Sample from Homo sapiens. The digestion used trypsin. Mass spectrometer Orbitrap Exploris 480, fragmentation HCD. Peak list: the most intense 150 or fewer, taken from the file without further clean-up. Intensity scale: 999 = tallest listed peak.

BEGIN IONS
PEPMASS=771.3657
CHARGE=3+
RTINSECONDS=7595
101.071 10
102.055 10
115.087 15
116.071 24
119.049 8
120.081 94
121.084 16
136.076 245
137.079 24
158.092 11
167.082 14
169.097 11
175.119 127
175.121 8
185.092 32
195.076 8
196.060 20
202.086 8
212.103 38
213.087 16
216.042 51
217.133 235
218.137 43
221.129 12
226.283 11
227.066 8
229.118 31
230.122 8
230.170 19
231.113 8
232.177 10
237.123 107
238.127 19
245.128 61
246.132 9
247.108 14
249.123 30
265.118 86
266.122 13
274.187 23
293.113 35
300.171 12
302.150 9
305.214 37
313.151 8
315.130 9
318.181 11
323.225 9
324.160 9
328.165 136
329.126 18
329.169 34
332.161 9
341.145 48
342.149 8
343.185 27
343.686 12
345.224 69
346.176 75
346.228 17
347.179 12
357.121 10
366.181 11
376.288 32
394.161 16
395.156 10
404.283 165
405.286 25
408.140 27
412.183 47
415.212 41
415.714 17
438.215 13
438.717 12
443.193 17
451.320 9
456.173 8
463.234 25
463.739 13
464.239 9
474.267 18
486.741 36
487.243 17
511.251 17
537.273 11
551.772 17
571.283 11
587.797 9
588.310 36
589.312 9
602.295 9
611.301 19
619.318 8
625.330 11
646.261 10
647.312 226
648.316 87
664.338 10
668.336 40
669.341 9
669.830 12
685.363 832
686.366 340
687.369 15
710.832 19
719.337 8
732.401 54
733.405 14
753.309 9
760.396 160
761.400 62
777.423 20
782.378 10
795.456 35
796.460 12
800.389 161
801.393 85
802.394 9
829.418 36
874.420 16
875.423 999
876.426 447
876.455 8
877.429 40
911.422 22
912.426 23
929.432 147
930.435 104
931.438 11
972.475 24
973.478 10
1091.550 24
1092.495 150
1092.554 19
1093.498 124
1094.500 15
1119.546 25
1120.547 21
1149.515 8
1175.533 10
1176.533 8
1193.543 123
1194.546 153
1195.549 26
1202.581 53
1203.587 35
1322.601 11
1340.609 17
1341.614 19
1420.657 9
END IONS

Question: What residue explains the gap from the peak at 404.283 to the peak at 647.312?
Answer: Here the gap is 243.029, a match for tyrosine (Y) with phosphorylation with its residue mass of 243.030.

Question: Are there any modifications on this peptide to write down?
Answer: Modified: yes (a TMTpro tag on the N-terminus and phosphorylation on Y2).

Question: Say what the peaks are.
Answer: y1 +R 175.119; y2 +V 274.187; y3 +A 345.224; y4 +E 474.267; y5 +N 588.310; y6 +P 685.363; y6 2+ 343.185; y7 +D 800.389; y8 +E 929.432; y9 +Y 1092.495; y10 +T 1193.543; y11 +F 1340.609; y12 2+ +P 719.337; b1 +(tmtpro)-V 404.283; b2 +Y(ph) 647.312; b3 +I 760.396; b4 +D 875.423; b5 +P 972.475; b6 +F 1119.546; y1-NH3 158.092; y5-NH3 571.283; y6-NH3 668.336; y7-H2O 782.378; y8-H2O 911.422; y10-H2O 1175.533; y11-H2O 1322.601; b7-H2O 1202.581; a1 376.288; a2 619.318; a3 732.401; a6 1091.550; internal DP-CO 185.092; internal PN 212.103; internal DP 213.087; internal PF-CO 217.133; internal FT-CO 221.129; internal ID 229.118; internal FT-H2O 231.113; internal TY-CO 237.123; internal PF 245.128; internal TY-H2O 247.108; internal FT 249.123; internal TY 265.118; internal YE 293.113; internal NEA 315.130; internal PFT-H2O 328.165; internal Y(ph)I-CO 329.126; internal PNE 341.145; internal PFT 346.176; internal Y(ph)I 357.121; internal TYE 394.161; internal YED 408.140; internal PNEA 412.183; internal EDPN 456.173; internal PNEAV 511.251; internal PFTYED 753.309; immonium E 102.055; immonium F 120.081; immonium Y 136.076; immonium Y(ph) 216.042; cleaved tag 305.214; immonium F isotope 121.084; immonium Y isotope 137.079; internal PF-CO isotope 218.137; internal ID isotope 230.122; internal TY-CO isotope 238.127; internal PF isotope 246.132; internal TY isotope 266.122; internal PFT-H2O isotope 329.169; internal PNE isotope 342.149; y6 2+ isotope 343.686; y3 isotope 346.228; internal PFT isotope 347.179; b1 isotope 405.286; y5 isotope 589.312; b2 isotope 648.316; y6-NH3 isotope 669.341; y6 isotope 686.366; y6 2nd isotope 687.369; a3 isotope 733.405; b3 isotope 761.400; y7 isotope 801.393; y7 2nd isotope 802.394; b4 isotope 876.426; b4 2nd isotope 877.429; y8-H2O isotope 912.426; y8 isotope 930.435; y8 2nd isotope 931.438; b5 isotope 973.478; a6 isotope 1092.554; y9 isotope 1093.498; y9 2nd isotope 1094.500; b6 isotope 1120.547; y10-H2O isotope 1176.533; y10 isotope 1194.546; y10 2nd isotope 1195.549; b7-H2O isotope 1203.587; y11 isotope 1341.614

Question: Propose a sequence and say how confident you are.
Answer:
1. (tmtpro)-VY(ph)IDPFTYEDPNEAVR [firm, 99%]